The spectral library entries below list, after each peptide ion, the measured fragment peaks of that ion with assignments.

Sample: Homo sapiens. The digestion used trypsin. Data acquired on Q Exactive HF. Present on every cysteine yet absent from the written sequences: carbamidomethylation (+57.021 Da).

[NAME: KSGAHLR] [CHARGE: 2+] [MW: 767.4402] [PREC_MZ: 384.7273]
# mz	I(rel)	annotation
110.072	5	imm. H
116.071	1
129.103	100
158.093	2	y(1)-17
171.113	3
175.119	25	y(1)
195.114	2
198.124	6	b(2)-18
199.108	4	b(2)-17
205.098	3
216.135	15	b(2)
221.104	2
222.124	3
248.115	4
249.098	8
251.150	2	internal-HL
266.126	2	internal-GAH
268.158	7
268.651	7	y(5)-17^2
271.177	2	y(2)-17
285.157	2
288.203	11	y(2)
323.695	3
326.184	2	b(4)-18
332.698	3
341.213	9
344.192	5	b(4)
346.697	2
361.198	2
362.181	2
376.216	3	p-17^2
379.210	3	internal-GAHL
390.226	2
408.235	3	y(3)-17
425.262	35	y(3)
475.280	2
518.287	5
519.268	3
535.310	8
536.296	13	y(5)-17
553.322	68	y(5)
681.420	2
Match probability: 0.85
Close rivals: SKGAHLR 0.10

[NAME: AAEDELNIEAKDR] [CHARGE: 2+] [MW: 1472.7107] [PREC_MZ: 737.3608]
# mz	I(rel)	annotation
115.087	23	a(2)
129.102	31
133.457	19
139.036	19
143.081	28	b(2)
143.294	20
147.113	26
157.382	22
175.119	43	y(1)
245.075	22	internal-ED
306.028	43
377.180	48
387.154	21	b(4)
409.595	24
434.745	21
489.285	35	y(4)
618.323	41	y(5)
731.414	34	y(6)
845.441	100	y(7)
1087.560	25	y(9)
Match probability: 0.99

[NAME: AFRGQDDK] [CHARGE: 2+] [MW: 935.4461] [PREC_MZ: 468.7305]
# mz	I(rel)	annotation
102.055	8
110.071	14
112.087	3	imm. R-17
115.087	2
120.081	17	imm. F
126.055	5
129.065	2
129.102	100	y(1)-18
130.086	42	y(1)-17
136.076	3
147.113	56	y(1)
152.082	2
154.050	8
158.092	3
171.077	4
173.092	3
175.119	21
189.087	23
191.118	17	a(2)
209.092	4
217.082	13
218.150	2
219.113	3	b(2)
226.117	9
240.096	2
244.128	8	y(2)-18
245.112	5	y(2)-17
258.110	3
262.140	46	y(2)
275.172	3
306.027	3
362.202	11
364.280	2
373.191	3
375.212	9	b(3)
379.685	2
390.210	3
427.721	2
432.230	3
436.243	4
440.188	2
450.265	3
450.724	3
451.218	4
459.228	3
459.727	4	p-18^2
460.233	10
461.268	2
462.271	3
532.299	4	a(5)
535.224	2
560.294	10	b(5)
562.251	3	y(5)
603.334	15
658.292	3	b(6)-17
675.321	69	b(6)
701.341	3
718.365	14
719.374	16
757.347	2
773.320	3	b(7)-17
790.348	40	b(7)
808.360	11
848.410	4
Match probability: 0.99